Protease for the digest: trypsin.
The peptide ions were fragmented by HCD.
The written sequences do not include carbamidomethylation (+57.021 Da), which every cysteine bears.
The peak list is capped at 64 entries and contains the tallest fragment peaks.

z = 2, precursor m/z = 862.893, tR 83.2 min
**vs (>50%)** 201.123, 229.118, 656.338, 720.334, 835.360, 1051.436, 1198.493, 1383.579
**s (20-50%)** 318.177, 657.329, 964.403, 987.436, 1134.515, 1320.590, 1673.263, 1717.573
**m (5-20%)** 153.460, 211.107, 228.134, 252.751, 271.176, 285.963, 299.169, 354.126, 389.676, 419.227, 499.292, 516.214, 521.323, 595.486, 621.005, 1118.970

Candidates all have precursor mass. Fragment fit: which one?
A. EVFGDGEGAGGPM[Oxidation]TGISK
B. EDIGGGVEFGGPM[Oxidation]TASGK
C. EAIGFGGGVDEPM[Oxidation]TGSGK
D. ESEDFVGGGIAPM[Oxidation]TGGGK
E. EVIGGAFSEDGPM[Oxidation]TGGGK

Answer: E

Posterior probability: 99%
Peak assignments:
201.123  a2
211.107  b2-H2O
228.134  int. IGG
229.118  b2
299.169  int. IGGA
318.177  y4
419.227  y5
656.338  b7-H2O
720.334  y8
835.360  y9
964.403  y10
987.436  b10-H2O
1051.436  y11
1198.493  y12
1383.579  y15